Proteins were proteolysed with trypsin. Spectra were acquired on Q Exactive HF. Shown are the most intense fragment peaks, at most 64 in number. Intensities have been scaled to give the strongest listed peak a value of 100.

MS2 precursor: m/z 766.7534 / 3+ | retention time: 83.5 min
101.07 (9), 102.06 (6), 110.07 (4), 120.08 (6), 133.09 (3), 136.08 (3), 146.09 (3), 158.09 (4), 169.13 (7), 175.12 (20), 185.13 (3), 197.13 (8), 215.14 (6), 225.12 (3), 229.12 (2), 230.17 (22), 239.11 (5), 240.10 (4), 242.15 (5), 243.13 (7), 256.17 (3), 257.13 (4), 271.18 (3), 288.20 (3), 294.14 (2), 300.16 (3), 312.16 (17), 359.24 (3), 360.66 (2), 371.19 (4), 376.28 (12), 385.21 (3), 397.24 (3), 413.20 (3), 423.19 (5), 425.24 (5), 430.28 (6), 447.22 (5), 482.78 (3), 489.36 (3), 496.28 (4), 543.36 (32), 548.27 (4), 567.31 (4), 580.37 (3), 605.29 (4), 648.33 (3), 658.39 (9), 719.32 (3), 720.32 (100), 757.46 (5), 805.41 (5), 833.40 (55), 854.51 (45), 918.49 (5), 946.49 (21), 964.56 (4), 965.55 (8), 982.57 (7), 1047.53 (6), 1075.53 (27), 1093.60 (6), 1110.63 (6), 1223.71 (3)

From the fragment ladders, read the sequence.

From precursor m/z 766.7534 and charge 3+, the neutral mass comes to 2297.238 Da.

The y ladder begins at 19.018 (water plus a proton) and is read from the C-terminus:
y1 175.12: +156.10 = R
y2 288.20: +113.08 = L/I
y3 359.24: +71.04 = A
y4 430.28: +71.04 = A
y5 543.36: +113.08 = L/I
y6 658.39: +115.03 = D
y7 757.46: +99.07 = V
y8 854.51: +97.05 = P
y9 982.57: +128.06 = Q
y10 1110.63: +128.06 = Q
y11 1223.71: +113.08 = L/I
The gap from the last y ion to the whole peptide (MH+) is 1074.54, which corresponds to residues not identified by this step

Stepping through the b ions from the N-terminus, beginning from a proton (1.007):
b2 447.22: +446.21 = possibly C(+57.02) + G, after taking off the terminal +229.16 (order not shown)
b3 548.27: +101.05 = T
b4 605.29: +57.02 = G
b5 720.32: +115.03 = D
b6 833.40: +113.08 = L/I
b7 946.49: +113.09 = L/I
b8 1075.53: +129.04 = E

So far the sequence reads [446.21]TGDLLELQQPVDLAALR, with masses in place of the unread parts. Leu and Ile weigh the same, so both are written L.

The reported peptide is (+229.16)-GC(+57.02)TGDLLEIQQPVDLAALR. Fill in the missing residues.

446.21 = (+229.16)-GC(+57.02) (calculated 446.215)
Its calculated mass is 2297.225 Da, and the precursor gives 2297.238.

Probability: 99%
Peak identities:
* 101.07 = Q immonium
* 102.06 = E immonium
* 158.09 = y_1-NH3
* 169.13 = int PV-CO
* 175.12 = y_1
* 185.13 = int LA
* 197.13 = int PV
* 215.14 = int LE-CO
* 225.12 = int LE-H2O
* 229.12 = int DL
* 230.17 = cleaved tag
* 242.15 = int IQ
* 243.13 = int LE
* 256.17 = int LAA
* 257.13 = int QQ
* 271.18 = y_2-NH3
* 288.20 = y_2
* 300.16 = int DLA
* 312.16 = int PVD
* 359.24 = y_3
* 371.19 = int EIQ
* 425.24 = int PVDL
* 430.28 = y_4
* 447.22 = b_2
* 482.78 = y_9-H2O 2+
* 496.28 = int PVDLA
* 543.36 = y_5
* 548.27 = b_3
* 567.31 = int PVDLAA
* 605.29 = b_4
* 658.39 = y_6
* 720.32 = b_5
* 757.46 = y_7
* 805.41 = a_6
* 833.40 = b_6
* 854.51 = y_8
* 918.49 = a_7
* 946.49 = b_7
* 964.56 = y_9-H2O
* 965.55 = y_9-NH3
* 982.57 = y_9
* 1047.53 = a_8
* 1075.53 = b_8
* 1093.60 = y_10-NH3
* 1110.63 = y_10
* 1223.71 = y_11